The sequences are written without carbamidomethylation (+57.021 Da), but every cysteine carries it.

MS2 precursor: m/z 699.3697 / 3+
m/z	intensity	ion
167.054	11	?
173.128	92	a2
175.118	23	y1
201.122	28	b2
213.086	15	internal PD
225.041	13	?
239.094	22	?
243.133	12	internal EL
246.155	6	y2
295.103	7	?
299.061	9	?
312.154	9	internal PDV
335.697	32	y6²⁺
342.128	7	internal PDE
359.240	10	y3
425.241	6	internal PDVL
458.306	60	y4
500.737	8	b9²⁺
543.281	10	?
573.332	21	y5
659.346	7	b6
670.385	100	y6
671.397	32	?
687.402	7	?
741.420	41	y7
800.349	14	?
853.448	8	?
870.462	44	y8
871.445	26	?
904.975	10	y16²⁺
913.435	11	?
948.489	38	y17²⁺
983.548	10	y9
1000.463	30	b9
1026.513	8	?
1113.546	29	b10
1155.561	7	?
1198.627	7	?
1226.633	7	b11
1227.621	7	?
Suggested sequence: SLSSQRPDELLEAPDVLAR, probability 99%
Mods: none
Elemental formula: C89H150N26O32
Theoretical neutral mass: 2095.0909 Da
Error: -1.8 ppm
Intensity explained: 77%
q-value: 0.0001
From protein: Lipoprotein (NITMOv2_1444, A0A0K2GA76)
Observed mass: 2095.087 Da

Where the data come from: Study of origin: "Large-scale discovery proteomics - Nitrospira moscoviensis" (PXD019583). Material from Nitrospira moscoviensis was analysed. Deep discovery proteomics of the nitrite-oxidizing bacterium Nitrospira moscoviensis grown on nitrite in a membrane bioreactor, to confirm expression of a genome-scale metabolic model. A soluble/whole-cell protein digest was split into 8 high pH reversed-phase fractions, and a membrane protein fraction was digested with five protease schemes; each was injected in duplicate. Digestion of the proteins employed trypsin. Mass spectrometer used: Q Exactive.